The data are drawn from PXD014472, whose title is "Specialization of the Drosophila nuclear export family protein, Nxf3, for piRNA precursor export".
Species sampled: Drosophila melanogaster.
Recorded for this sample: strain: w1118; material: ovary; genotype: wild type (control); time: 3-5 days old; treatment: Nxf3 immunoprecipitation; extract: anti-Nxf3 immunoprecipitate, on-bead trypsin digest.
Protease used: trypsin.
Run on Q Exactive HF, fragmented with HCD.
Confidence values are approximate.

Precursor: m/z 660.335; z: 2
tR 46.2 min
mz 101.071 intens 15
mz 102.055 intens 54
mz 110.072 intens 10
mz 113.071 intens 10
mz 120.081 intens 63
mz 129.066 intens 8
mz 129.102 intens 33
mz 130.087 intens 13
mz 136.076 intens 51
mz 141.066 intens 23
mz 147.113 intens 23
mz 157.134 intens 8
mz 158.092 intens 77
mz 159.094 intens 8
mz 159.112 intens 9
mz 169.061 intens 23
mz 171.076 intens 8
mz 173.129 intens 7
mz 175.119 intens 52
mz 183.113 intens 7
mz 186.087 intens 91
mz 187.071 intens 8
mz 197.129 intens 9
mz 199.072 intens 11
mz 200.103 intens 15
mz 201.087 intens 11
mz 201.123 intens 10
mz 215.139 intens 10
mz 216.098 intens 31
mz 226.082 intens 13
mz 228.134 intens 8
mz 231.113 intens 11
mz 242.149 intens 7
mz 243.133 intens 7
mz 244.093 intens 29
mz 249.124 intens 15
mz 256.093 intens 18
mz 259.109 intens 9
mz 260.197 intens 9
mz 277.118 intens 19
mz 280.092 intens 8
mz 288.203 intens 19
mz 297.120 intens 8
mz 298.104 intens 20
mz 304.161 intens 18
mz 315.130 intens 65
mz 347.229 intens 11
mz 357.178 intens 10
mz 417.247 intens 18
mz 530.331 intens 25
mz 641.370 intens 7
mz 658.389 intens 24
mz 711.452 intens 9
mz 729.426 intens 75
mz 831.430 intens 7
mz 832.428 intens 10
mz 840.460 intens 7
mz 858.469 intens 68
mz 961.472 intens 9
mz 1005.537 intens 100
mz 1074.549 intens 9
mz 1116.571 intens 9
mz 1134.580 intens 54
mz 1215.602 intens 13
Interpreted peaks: y1 +R = 175.119 | y2 +E = 304.161 | y3 +L = 417.247 | y4 +L = 530.331 | y5 +Q = 658.389 | y6 +A = 729.426 | y7 +E = 858.469 | y8 +F = 1005.537 | y9 +E = 1134.580 | b2 +NA = 186.087 | b3 +E = 315.130 | y7-H2O = 840.460 | y9-H2O = 1116.571 | b2-NH3 = 169.061 | b3-H2O = 297.120 | b3-NH3 = 298.104 | a2 = 158.092 | AQ internal = 200.103 | AE internal = 201.087 | LE-CO internal = 215.139 | QL internal = 242.149 | LE internal = 243.133 | EF-CO internal = 249.124 | EF-H2O internal = 259.109 | EF internal = 277.118 | imm(Q) = 101.071 | imm(E) = 102.055 | imm(F) = 120.081 | a2 iso1 = 159.094
Top candidate: NAEFEAQLLER [almost certain, 99%]
Modified residues: none; Elemental formula: C57H90N16O20; Calculated monoisotopic mass: 1318.6517 Da; Intensity explained: 67%; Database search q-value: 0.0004; Protein match: LD34147p (Dmel\CG5080, Q7K3E2); Location: 230-240; Organism: Drosophila melanogaster; Observed mass: 1318.655 Da